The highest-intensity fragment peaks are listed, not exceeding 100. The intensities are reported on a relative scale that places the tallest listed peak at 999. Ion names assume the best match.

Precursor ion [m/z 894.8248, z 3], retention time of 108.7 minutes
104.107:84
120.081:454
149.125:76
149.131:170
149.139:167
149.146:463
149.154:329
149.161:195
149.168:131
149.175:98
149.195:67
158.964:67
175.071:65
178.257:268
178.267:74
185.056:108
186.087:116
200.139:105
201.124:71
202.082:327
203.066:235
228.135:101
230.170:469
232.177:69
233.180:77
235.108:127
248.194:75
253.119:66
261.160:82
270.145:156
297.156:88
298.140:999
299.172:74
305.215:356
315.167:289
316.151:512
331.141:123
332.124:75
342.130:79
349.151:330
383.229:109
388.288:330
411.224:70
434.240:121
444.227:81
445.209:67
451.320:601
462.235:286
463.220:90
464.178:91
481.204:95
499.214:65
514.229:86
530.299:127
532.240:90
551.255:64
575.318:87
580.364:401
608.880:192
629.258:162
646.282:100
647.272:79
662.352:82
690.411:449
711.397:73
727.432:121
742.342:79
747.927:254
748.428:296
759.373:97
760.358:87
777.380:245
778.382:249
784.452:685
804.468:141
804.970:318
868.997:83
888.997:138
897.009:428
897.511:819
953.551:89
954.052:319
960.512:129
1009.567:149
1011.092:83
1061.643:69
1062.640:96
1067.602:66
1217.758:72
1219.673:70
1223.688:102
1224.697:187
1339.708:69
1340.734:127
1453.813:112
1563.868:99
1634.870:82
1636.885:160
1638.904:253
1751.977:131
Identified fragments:
ion	m/z
y1 +K(+304.21)	451.320
y2 +E	580.364
y3 +F	727.432
y4 +G	784.452
y5++ +K(+304.21)	608.880
y6++ +Y	690.411
y7++ +D	747.927
y8++ +L	804.468
y10++ +GQ	897.009
y11++ +I	953.551
b2 +DS	203.066
b3 +I	316.151
b4 +F	463.220
b7 +SNL	777.380
b2-H2O	185.056
b3-H2O	298.140
b4-H2O	445.209
b5-H2O	532.240
b6-H2O	646.282
b6-NH3	647.272
b7-H2O	759.373
b7-NH3	760.358
a2	175.071
int SNL-H2O	297.156
int IGQ	299.172
int SNL	315.167
int FSN-H2O	331.141
int FSN	349.151
int IFSN	462.235
int DYK(+304.21)	711.397
imm. F	120.081
whole tag	305.215
y7++ isotope	748.428
b7 isotope	778.382
y10++ isotope	897.511
Candidate sequences:
1) DSIFSNLIGQLDYK(+304.21)GFEK(+304.21) - 99%
Modified residues: a TMTpro tag on K14 and a TMTpro tag on K18
Mass error: -1.3 ppm
Intensity explained: 52%
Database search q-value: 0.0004
From protein: Trifunctional enzyme subunit alpha, mitochondrial (Hadha, Q8BMS1)
Position in protein: 423-440
Organism: Mus musculus
Observed mass: 2681.453 Da
Residues the ladder does not order: D1-S2, S5-L7, G9-Q10

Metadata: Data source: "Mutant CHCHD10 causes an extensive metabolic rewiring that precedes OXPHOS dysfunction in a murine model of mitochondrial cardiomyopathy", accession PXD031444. Sample source (organism): Mus musculus. Sample details: material: heart. Digestion protease: trypsin. Setup: Orbitrap Fusion Lumos, HCD.